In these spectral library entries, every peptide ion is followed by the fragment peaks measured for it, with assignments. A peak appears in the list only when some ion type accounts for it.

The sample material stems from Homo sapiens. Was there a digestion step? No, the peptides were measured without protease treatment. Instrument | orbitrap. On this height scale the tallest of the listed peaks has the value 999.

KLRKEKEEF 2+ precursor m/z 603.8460
- m/z=120.08, I=146 (Imm-F)
- m/z=166.09, I=194 (y1)
- m/z=231.10, I=64 (internal EE-CO)
- m/z=241.08, I=52 (internal EE-H2O)
- m/z=259.09, I=64 (internal EE)
- m/z=277.12, I=273 (y2-H2O)
- m/z=392.26, I=146 (b6++)
- m/z=398.29, I=85 (b3)
- m/z=512.30, I=172 (b8-H2O++)
- m/z=526.38, I=71 (b4)
- m/z=594.84, I=142 (precursor-H2O++)
- m/z=627.43, I=55 (a5)
- m/z=637.41, I=68 (b5-H2O)
- m/z=638.40, I=75 (b5-NH3)
- m/z=655.43, I=254 (b5)
- m/z=766.49, I=129 (b6-NH3)
- m/z=783.52, I=345 (b6)
- m/z=884.57, I=85 (a7)
- m/z=894.55, I=666 (b7-H2O)
- m/z=895.54, I=46 (b7-NH3)
- m/z=912.56, I=599 (b7)
- m/z=965.51, I=91 (y7)
- m/z=1013.61, I=213 (a8)
- m/z=1024.58, I=180 (b8-NH3)
- m/z=1041.60, I=826 (b8)
- m/z=1078.59, I=65 (y8)
- m/z=1206.68, I=999 (precursor)
Estimated probability: 99%

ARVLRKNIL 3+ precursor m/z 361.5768
- m/z=132.10, I=82 (y1)
- m/z=211.12, I=34 (b2-NH3)
- m/z=228.15, I=18 (b2)
- m/z=298.70, I=23 (b5++)
- m/z=410.77, I=20 (b7-H2O++)
- m/z=440.30, I=12 (b4)
- m/z=579.37, I=21 (b5-NH3)
- m/z=596.40, I=16 (b5)
- m/z=707.47, I=17 (b6-NH3)
- m/z=724.49, I=99 (b6)
- m/z=810.54, I=103 (a7)
- m/z=821.51, I=206 (b7-NH3)
- m/z=838.54, I=385 (b7)
- m/z=923.63, I=999 (a8)
- m/z=951.62, I=23 (b8)
Estimated probability: 99%

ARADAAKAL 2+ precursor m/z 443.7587
- m/z=132.10, I=247 (y1)
- m/z=200.14, I=67 (internal AK)
- m/z=203.14, I=148 (y2)
- m/z=211.12, I=113 (b2-NH3)
- m/z=228.15, I=48 (b2)
- m/z=258.11, I=34 (internal ADA)
- m/z=282.16, I=23 (b3-NH3)
- m/z=331.23, I=49 (y3)
- m/z=342.69, I=35 (b7++)
- m/z=397.18, I=53 (b4-NH3)
- m/z=414.21, I=470 (b4)
- m/z=468.22, I=63 (b5-NH3)
- m/z=485.25, I=528 (b5)
- m/z=528.29, I=547 (a6)
- m/z=539.26, I=24 (b6-NH3)
- m/z=556.28, I=999 (b6)
- m/z=667.36, I=33 (b7-NH3)
- m/z=684.38, I=423 (b7)
- m/z=727.42, I=45 (a8)
- m/z=737.40, I=366 (b8-H2O)
- m/z=755.41, I=502 (b8)
Estimated probability: 99%